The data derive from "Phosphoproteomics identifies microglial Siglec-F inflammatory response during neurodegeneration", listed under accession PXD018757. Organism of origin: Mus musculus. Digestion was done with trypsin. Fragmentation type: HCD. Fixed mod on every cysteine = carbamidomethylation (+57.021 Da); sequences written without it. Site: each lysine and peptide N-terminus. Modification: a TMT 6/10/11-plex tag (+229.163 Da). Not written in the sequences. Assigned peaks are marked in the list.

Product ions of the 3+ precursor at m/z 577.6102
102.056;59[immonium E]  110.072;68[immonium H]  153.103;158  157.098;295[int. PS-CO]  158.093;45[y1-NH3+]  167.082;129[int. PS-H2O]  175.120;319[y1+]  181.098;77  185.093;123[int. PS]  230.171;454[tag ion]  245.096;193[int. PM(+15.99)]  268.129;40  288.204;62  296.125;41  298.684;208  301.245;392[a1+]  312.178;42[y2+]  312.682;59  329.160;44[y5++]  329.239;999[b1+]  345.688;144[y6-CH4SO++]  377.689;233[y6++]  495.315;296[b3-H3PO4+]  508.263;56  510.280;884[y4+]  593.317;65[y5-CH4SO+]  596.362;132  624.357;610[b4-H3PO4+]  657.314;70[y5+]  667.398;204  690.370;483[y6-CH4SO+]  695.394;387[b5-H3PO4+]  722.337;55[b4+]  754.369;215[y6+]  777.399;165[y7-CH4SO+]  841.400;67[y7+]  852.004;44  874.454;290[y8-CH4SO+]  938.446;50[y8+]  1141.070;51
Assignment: VPS(+79.97)EAPSPM(+15.99)PTHR (firm)
Molecular formula: C68[13C]4H117N19[15N]O25PS; Monoisotopic mass: 1729.8062 Da; Bond coverage: 9 of 12; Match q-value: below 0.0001; Species: Mus musculus; Stretches of unproven order: P2-E4, P10-T11